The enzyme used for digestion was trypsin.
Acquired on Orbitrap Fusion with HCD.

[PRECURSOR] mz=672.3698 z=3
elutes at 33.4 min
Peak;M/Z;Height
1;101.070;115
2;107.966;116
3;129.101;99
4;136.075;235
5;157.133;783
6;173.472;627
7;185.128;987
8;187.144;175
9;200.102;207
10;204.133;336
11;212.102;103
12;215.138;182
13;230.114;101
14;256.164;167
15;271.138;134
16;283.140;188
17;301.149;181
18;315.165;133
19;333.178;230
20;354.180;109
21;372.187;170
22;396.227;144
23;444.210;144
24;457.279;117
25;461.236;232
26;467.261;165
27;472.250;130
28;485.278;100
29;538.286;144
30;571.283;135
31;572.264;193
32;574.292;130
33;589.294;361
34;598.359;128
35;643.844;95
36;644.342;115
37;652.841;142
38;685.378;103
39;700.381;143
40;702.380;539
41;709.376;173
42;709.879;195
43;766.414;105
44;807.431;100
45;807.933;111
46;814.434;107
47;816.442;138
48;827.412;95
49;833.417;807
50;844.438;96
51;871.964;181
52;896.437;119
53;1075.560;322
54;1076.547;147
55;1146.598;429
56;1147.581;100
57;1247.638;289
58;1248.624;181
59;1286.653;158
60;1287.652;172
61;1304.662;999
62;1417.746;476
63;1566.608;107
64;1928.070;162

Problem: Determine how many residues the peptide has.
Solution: The peptide has 18 residues.

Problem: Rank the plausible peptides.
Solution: IAAQTLLGTAK[GG]MLQQEGK (prob. 0.99)

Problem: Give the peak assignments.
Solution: y2 (204.133), y3 (333.178), y4 (461.236), y5 (589.294), y6 (702.380), y7 (833.417), y8 (1075.560), y8++ (538.286), y9 (1146.598), y10 (1247.638), y11 (1304.662), y11++ (652.841), y12 (1417.746), y12++ (709.376), y14++ (816.442), b2 (185.128), b3 (256.164), b5 (485.278), b6 (598.359), y1-H2O (129.101), y3-H2O (315.165), y4-NH3 (444.210), y5-H2O (571.283), y5-NH3 (572.264), y11-H2O (1286.653), y11-NH3 (1287.652), y12-H2O++ (700.381), y14-H2O++ (807.431), y14-NH3++ (807.933), y15-NH3++ (871.964), b5-H2O (467.261), a2 (157.133), a5 (457.279), internal TL-CO (187.144), internal AQ (200.102), internal QT-H2O (212.102), internal TL (215.138), internal QT (230.114), internal AAQ (271.138), internal AQT-H2O (283.140), internal AQT (301.149), internal AAQT (372.187), internal GTAK[GG] (472.250), imm(Q) (101.070), y12++ iso1 (709.879)

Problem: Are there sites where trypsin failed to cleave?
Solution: No.

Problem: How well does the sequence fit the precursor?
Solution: The m/z calculates to 672.3700, so the error is -0.3 ppm.

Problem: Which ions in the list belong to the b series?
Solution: b2, b3, b5 and b6.